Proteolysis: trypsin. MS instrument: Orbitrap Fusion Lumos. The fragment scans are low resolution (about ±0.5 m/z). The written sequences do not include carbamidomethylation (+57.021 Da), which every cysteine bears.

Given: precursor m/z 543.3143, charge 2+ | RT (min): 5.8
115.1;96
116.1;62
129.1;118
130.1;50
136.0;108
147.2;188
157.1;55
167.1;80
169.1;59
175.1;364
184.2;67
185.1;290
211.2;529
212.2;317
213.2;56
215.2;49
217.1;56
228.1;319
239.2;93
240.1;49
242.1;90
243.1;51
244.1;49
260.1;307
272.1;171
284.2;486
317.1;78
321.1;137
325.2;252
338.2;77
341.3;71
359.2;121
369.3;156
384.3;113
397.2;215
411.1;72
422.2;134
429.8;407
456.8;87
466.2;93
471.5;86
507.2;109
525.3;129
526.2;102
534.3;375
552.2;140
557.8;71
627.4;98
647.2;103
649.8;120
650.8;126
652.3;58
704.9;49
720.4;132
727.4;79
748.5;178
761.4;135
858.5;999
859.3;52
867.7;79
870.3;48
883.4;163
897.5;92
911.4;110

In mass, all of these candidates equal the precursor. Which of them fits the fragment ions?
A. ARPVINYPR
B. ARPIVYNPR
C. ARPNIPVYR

Candidate C, ARPNIPVYR. Looking at matched b and y ions, we get 9 for A, 8 for B and 13 for C.

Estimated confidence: 0.99
Fragment ions:
- immonium Y, 136.0
- y1-H2O, 157.1
- y1, 175.1
- b2-NH3 or b4-H2O(2+), 211.2
- b2, 228.1
- y2-NH3, 321.1
- b3, 325.2
- y2, 338.2
- a4, 411.1
- b4-NH3, 422.2
- y7(2+), 429.8
- b5, 552.2
- a7, 720.4
- b7, 748.5
- y6, 761.4
- y7, 858.5
- y7 iso1, 859.3
- b8, 911.4